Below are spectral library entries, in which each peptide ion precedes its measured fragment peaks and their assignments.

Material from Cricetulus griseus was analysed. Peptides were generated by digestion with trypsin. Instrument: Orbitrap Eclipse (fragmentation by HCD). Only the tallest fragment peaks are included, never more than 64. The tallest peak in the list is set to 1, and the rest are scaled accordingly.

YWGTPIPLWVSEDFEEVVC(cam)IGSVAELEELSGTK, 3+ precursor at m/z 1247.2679
259.091:0.11 = internal EE;305.182:0.13 = y3;350.149:0.13 = b2;392.215:0.16 = y4;508.218:0.16 = b4;
529.051:0.12;634.337:0.25 = y6;700.343:0.28 = b6-H2O;718.355:0.62 = b6;737.257:0.18;
763.381:0.21 = y7;836.331:0.10;876.462:0.19 = y8;877.454:0.13;928.487:0.11 = b8;
929.477:0.18;943.726:0.12;966.452:0.10;1003.750:0.11;1005.503:0.32 = y9;
1025.480:0.12;1076.556:0.82 = y10;1077.543:0.44;1103.502:0.16;1114.555:0.17 = b9;
1175.605:0.26 = y11;1213.637:0.26 = b10;1232.554:0.36;1233.535:0.25;1262.656:0.27 = y12;
1319.663:1.00 = y13;1331.625:0.12;1432.733:0.22 = y14;1450.685:0.12;1592.776:0.32 = y15;
1593.786:0.36 = y15 13C;1691.850:0.24 = y16;1692.807:0.23;1950.958:0.16;2149.053:0.14;
3644.237:0.14
Conf.: 99%

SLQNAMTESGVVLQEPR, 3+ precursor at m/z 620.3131
155.118:0.10;157.134:0.11;172.073:0.14;173.128:0.37 = a2;174.160:0.15;
175.120:0.16 = y1;183.113:0.11 = b2-H2O;185.165:0.16;197.130:0.21;199.180:0.26;
200.139:0.58;201.088:0.13;201.123:0.21 = b2;225.124:0.14;228.134:0.27;
234.145:0.15;242.151:0.12;246.182:0.35;262.120:0.19;271.141:0.15;
272.172:0.45 = y2;347.210:0.16;353.181:0.52;367.140:0.11;375.201:0.34;
401.217:0.19 = y3;424.222:0.11;446.278:0.23;456.320:0.22;469.251:0.34;
474.276:0.15;514.269:0.17 = b5;529.274:0.62 = y4;540.289:0.93;566.310:0.11;
585.344:0.10;592.286:0.20;603.339:0.10;642.357:1.00 = y5;686.418:0.26;
708.347:0.12;722.369:0.16;731.915:0.18;741.425:0.96 = y6;781.406:0.14;
793.386:0.10;815.457:0.20;816.419:0.39;821.434:0.15;886.493:0.19;
887.508:0.15;897.495:0.25;914.473:0.19;941.025:0.12;967.500:0.10;
968.498:0.39;977.501:0.33;978.520:0.15;984.554:0.16 = y9;985.570:0.10;
995.530:0.11;1001.440:0.12 = b10-H2O;1012.518:0.20;1023.559:0.10
Conf.: 99%

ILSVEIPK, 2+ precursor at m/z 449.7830
102.055:0.09 = E immonium;110.071:0.07;120.080:0.23;129.102:0.14 = y1-H2O;130.086:0.04 = y1-NH3;
136.075:0.13;147.113:0.09 = y1;151.777:0.03;159.076:0.04;159.113:0.05 = internal SV-CO;
173.128:0.03 = internal LS-CO;175.118:0.06;177.101:0.04;185.166:0.04;187.108:0.12 = internal SV;
197.129:0.05;199.157:0.06;199.180:1.00 = a2;201.123:0.08 = internal LS;207.115:0.03;
213.160:0.03;215.139:0.11 = internal EI-CO;226.155:0.07 = y2-H2O;227.175:0.34 = b2;234.124:0.03;
243.135:0.07 = internal EI;244.165:0.81 = y2;249.160:0.04;256.909:0.03;259.150:0.03;
276.172:0.03;285.137:0.04;316.150:0.32 = internal SVE;322.186:0.05;343.160:0.03;
357.250:0.06 = y3;372.165:0.03;384.239:0.04 = y7-H2O++;396.175:0.04;401.236:0.03;
429.232:0.16 = internal LSVE;453.225:0.04;471.234:0.04;486.290:0.07 = y4;524.311:0.03 = b5-H2O;
542.314:0.05 = b5;552.311:0.09;564.315:0.06;585.363:0.05 = y5;616.836:0.06;
671.380:0.07;672.391:0.99 = y6;674.336:0.04;785.482:0.27 = y7;800.369:0.05;
929.425:0.05
Conf.: 99%

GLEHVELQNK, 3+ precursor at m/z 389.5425
127.051:0.07;129.102:1.00 = y1-H2O;130.086:0.23 = y1-NH3;136.075:0.55;143.117:0.79 = a2;
145.097:0.09;147.112:0.56 = y1;155.082:0.07;171.112:0.10 = b2;175.118:0.27;
186.123:0.23;187.143:0.12;199.180:0.12;204.133:0.12;209.140:0.09;
215.138:0.17;218.149:0.14;223.064:0.07;226.119:0.09;237.135:0.07;
243.136:0.07 = y4-NH3++;246.183:0.09;249.098:0.16;261.156:0.10 = y2;265.118:0.12;
267.109:0.16;275.171:0.12;288.205:0.09;303.663:0.07;319.197:0.12;
333.146:0.30;338.183:0.16;366.180:0.07;371.233:0.09;372.184:0.08 = y3-NH3;
376.218:0.13;409.180:0.19;430.246:0.07;434.231:0.13 = y7++;459.250:0.09;
466.253:0.12;475.254:0.11;488.308:0.13;489.752:0.17 = y8-H2O++;491.244:0.34;
498.752:0.12 = y8++;502.303:0.09 = y4;522.273:0.08;535.276:0.09;563.287:0.07;
565.307:0.17;568.242:0.09;579.294:0.08;606.318:0.13;617.348:0.25;
631.342:0.13 = y5;646.347:0.10;648.338:0.07;665.285:0.20;666.341:0.15;
674.356:0.12;693.337:0.09;708.340:0.07;730.409:0.14 = y6
Conf.: 99%